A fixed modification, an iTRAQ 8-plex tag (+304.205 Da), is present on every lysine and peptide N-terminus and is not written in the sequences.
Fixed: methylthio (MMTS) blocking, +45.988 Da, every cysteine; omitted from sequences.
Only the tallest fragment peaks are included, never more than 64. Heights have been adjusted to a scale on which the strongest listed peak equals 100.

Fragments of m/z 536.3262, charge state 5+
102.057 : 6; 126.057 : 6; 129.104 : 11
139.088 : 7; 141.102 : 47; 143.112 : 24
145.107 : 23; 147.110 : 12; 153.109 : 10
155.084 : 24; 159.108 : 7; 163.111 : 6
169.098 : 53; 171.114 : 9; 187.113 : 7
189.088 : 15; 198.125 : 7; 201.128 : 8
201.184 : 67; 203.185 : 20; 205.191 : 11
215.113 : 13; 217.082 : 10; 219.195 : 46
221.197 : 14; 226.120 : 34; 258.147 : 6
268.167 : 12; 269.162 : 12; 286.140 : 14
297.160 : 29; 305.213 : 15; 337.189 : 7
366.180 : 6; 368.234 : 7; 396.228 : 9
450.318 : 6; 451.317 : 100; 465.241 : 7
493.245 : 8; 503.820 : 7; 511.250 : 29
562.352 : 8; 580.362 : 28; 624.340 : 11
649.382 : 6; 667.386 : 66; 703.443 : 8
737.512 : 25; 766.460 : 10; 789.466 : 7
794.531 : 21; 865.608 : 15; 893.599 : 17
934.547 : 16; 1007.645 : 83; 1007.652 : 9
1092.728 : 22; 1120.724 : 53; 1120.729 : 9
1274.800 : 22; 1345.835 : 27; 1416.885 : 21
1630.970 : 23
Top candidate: KGVNLPGAAVDLPAVSEK [0.99]
Elemental formula: C99[13C]21H205N30[15N]3O34 | Calculated monoisotopic mass: 2676.5942 Da | Mass error: +0.1 ppm | Matched intensity: 49% | Source protein: Pyruvate kinase PKM (PKM, P14618) | Location: 207-224 | Species: Homo sapiens | Neutral mass: 2676.595 Da
Identified fragments:
y1	451.317
b4	1007.645
y3	667.386
internal-PGA	226.120
internal-PGAAVD	511.250
y2	580.362
b8	1345.835
b1	737.512
b11	1630.970
a5	1092.728
b7	1274.800
b9	1416.885
b2	794.531
b3	893.599
y6	934.547
cleaved tag	305.213
a3	865.608
internal-AVD	286.140
internal-LPG	268.167
y4	766.460
b5	1120.729
y2-H2O	562.352
y3-H2O	649.382

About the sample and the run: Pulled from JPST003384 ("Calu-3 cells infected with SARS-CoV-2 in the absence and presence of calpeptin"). Biological source: Homo sapiens. Protease: trypsin. Data were collected on TripleTOF 5600.